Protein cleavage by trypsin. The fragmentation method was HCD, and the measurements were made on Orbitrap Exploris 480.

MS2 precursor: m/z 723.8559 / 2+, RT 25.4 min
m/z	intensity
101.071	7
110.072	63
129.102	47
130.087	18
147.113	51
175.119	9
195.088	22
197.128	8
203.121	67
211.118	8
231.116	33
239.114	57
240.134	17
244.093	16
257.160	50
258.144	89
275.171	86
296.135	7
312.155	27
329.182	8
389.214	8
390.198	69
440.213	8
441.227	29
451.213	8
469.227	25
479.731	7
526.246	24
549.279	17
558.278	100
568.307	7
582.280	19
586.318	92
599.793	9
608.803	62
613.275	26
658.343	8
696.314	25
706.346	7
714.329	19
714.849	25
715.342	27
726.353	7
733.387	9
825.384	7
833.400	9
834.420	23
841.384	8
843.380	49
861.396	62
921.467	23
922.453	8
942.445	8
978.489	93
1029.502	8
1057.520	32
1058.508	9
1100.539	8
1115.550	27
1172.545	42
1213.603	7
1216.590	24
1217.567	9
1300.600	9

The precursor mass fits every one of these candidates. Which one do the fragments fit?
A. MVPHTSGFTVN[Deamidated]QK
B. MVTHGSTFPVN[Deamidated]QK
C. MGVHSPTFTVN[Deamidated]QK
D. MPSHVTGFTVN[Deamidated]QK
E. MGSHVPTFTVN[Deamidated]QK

B (MVTHGSTFPVN[Deamidated]QK). Series b and y, matched ions: 12 for A, 22 for B, 8 for C, 8 for D and 9 for E.

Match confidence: 99%
Ions assigned:
mz,ion
147.113,y1
275.171,y2
390.198,y3
586.318,y5
733.387,y6
921.467,y8
978.489,y9
1115.550,y10
558.278,y10^2
1216.590,y11
608.803,y11^2
658.343,y12^2
231.116,b2
469.227,b4
526.246,b5
613.275,b6
714.329,b7
861.396,b8
479.731,b9^2
1057.520,b10
1172.545,b11
1300.600,b12
129.102,y1-H2O
130.087,y1-NH3
257.160,y2-H2O
258.144,y2-NH3
549.279,y10-H2O^2
599.793,y11-H2O^2
451.213,b4-H2O
696.314,b7-H2O
843.380,b8-H2O
203.121,a2
441.227,a4
833.400,a8
714.849,prec-H2O^2
715.342,prec-NH3^2
195.088,int HG
197.128,int PV
211.118,int TH-CO
239.114,int TH
244.093,int N[Deamidated]Q
296.135,int THG
312.155,int PVN[Deamidated]
440.213,int PVN[Deamidated]Q
101.071,imm. Q
110.072,imm. H